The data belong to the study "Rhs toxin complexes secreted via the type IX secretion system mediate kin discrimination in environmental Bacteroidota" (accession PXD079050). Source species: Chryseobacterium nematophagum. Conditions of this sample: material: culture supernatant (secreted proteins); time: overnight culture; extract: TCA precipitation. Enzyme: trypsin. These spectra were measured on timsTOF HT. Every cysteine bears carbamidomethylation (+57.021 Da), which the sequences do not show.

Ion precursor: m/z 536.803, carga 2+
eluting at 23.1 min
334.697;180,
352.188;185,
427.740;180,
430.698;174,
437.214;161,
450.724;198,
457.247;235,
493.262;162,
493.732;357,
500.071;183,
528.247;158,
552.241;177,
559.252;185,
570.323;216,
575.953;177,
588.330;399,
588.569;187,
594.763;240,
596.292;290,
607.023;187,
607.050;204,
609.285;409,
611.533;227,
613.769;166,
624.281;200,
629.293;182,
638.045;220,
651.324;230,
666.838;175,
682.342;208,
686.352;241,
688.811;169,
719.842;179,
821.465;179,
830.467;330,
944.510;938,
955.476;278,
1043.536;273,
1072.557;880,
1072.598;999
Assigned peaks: 588.33: y6 | 830.47: y8 +EI | 944.51: y9 +N | 570.32: y6-H2O | 596.29: b5-H2O | 1072.60: parent
Top hit: KNEIEALGAK
P(correct): 90%
Also possible: none found
Mods: none | Intensity explained: 29% | Bonds covered: 3 of 9 | Organism: Chryseobacterium nematophagum